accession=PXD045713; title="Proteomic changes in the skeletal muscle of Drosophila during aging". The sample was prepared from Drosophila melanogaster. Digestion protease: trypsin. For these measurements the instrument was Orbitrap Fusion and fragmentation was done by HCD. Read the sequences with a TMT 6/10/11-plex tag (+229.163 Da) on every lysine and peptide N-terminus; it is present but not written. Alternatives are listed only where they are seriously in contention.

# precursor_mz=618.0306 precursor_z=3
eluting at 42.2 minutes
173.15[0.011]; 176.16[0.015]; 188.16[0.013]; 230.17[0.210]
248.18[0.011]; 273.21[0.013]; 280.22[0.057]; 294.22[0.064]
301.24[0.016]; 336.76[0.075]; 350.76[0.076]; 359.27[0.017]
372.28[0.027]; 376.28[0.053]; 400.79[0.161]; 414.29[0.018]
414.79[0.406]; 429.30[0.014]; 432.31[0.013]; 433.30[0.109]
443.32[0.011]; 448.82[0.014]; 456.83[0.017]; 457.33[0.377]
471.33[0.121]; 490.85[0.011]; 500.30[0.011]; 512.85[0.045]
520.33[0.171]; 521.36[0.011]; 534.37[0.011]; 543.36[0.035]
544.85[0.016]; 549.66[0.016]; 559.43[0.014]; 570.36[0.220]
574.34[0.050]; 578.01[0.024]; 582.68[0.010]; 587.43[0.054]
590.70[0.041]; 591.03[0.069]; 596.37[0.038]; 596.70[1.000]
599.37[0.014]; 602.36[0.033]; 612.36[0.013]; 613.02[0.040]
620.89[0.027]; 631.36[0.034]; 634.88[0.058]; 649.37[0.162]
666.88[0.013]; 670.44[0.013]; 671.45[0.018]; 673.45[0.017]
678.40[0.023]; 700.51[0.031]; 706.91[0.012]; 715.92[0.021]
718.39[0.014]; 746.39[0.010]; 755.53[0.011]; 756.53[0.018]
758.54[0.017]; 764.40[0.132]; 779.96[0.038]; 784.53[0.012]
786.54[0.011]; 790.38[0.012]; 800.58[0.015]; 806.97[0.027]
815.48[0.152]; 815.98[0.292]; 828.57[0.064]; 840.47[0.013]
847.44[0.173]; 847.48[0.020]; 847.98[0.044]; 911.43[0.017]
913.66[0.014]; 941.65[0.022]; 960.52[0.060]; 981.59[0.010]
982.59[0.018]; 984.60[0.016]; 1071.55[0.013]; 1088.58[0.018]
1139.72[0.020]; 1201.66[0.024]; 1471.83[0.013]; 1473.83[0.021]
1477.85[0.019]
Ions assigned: 376.28 y1+ +K, 433.30 y2+ +G, 520.33 y3+ +S, 649.37 y4+ +E, 764.40 y5+ +D, 911.43 y6+ +M(+15.99), 587.43 b1+ +K, 294.22 b1++, 700.51 b2+ +L, 350.76 b2++, 828.57 b3+ +Q, 414.79 b3++, 941.65 b4+ +I, 471.33 b4++, 544.85 b5++ +M(+15.99), 602.36 b6++ +D, 666.88 b7++ +E, 631.36 y4-H2O+, 746.39 y5-H2O+, 847.44 y6-CH4SO+, 960.52 y7-CH4SO+, 1088.58 y8-CH4SO+, 1201.66 y9-CH4SO+, 1139.72 b6-CH4SO+, 559.43 a1+, 800.58 a3+, 913.66 a4+, 596.70 prec-CH4SO+++, 612.36 prec-NH3+++, 230.17 tag ion
Plausible peptides:
1) KLQIM(+15.99)DESGK (confidence 0.99)
Modifications: oxidation on M5
Molecular formula: C72[13C]12H145N16[15N]3O24S
Calculated monoisotopic mass: 1851.0744 Da
Matched intensity: 56%
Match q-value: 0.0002
Protein: General odorant-binding protein 19d (Obp19d, P54192)
Organism: Drosophila melanogaster